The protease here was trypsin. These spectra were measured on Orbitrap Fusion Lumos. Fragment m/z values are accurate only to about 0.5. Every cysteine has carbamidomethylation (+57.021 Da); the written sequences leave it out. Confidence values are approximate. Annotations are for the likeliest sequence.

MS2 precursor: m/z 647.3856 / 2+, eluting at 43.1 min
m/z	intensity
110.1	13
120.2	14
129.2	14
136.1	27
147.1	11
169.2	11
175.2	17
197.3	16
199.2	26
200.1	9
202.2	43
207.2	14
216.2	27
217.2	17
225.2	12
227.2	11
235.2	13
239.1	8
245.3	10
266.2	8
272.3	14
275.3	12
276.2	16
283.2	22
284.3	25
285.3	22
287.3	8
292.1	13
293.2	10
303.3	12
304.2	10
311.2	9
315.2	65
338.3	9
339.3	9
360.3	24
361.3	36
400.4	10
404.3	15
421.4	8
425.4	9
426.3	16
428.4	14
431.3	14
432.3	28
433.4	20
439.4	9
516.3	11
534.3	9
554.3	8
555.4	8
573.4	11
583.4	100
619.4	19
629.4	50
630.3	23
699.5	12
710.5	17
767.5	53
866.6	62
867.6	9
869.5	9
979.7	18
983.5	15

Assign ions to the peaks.
y1 +R 175.2; y2 +P 272.3; y3 +K 400.4; y6 +PVN 710.5; y7 +G 767.5; y8 +V 866.6; y9 +I 979.7; b2 +SN 202.2; b3 +L 315.2; b4 +I 428.4; y8 isotope 867.6

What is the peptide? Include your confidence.
SNLIVGPVNKPR
Conf.: confident, 99%

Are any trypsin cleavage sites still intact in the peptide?
None present.

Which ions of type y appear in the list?
y1, y2, y3, y6, y7, y8 and y9.

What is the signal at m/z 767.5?
You are looking at y7 at m/z 767.5, which corresponds to the last 7 residues (GPVNKPR), charge 1+.